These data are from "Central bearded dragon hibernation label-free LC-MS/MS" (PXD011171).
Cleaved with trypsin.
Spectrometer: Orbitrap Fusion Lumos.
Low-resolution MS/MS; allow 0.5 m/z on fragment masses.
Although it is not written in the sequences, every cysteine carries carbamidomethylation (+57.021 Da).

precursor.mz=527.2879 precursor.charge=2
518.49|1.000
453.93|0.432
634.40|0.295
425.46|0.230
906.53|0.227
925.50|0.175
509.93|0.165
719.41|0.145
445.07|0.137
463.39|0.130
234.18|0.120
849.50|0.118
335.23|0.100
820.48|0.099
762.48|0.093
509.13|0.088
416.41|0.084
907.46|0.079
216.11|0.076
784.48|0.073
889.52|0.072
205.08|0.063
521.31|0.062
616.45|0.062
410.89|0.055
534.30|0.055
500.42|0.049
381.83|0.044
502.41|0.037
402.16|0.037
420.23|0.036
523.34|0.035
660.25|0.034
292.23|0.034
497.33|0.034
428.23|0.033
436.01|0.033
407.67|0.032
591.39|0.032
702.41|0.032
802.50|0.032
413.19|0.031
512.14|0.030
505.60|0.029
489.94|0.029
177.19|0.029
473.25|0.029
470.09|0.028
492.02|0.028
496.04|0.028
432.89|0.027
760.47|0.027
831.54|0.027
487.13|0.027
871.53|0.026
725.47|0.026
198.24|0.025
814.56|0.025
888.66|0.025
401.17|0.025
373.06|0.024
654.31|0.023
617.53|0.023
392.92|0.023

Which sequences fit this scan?
FGSKNGKTSK, 99%

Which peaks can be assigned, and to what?
234.18 (y2), 335.23 (y3), 463.39 (y4), 634.40 (y6), 762.48 (y7), 849.50 (y8), 425.46 (y8++), 906.53 (y9), 453.93 (y9++), 205.08 (b2), 292.23 (b3), 420.23 (b4), 534.30 (b5), 591.39 (b6), 719.41 (b7), 820.48 (b8), 502.41 (y5-H2O), 616.45 (y6-H2O), 831.54 (y8-H2O), 416.41 (y8-H2O++), 402.16 (b4-H2O), 702.41 (b7-NH3), 802.50 (b8-H2O), 177.19 (a2), 518.49 (precursor-H2O++), 617.53 (y6-H2O isotope)

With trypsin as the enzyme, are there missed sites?
2; cleavage was missed after K4 and K7.

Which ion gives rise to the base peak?
That peak, m/z 518.49, is precursor-H2O++: the whole peptide after loss of water.

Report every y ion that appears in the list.
y2, y3, y4, y6, y7, y8 and y9.